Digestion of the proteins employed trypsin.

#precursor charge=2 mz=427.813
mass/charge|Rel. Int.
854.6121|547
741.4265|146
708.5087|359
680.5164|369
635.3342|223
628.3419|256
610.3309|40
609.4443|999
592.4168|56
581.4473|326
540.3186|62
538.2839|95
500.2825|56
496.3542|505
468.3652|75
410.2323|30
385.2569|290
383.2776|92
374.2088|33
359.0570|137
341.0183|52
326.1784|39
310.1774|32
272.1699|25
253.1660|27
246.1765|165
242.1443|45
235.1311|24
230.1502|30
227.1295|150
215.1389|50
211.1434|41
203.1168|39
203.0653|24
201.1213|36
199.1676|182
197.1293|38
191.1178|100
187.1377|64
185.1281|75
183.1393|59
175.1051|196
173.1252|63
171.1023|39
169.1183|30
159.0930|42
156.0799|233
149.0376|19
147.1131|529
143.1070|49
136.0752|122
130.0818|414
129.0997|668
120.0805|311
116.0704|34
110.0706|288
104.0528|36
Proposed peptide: RIILLVK
Reliability: 0.60
Peak annotations:
  147.1131 y1
  246.1765 y2
  253.1660 b2-17
  383.2776 b3
  468.3652 a4
  496.3542 b4
  581.4473 a5
  592.4168 b5-17
  609.4443 b5
  680.5164 a6
  708.5087 b6
  854.6121 parent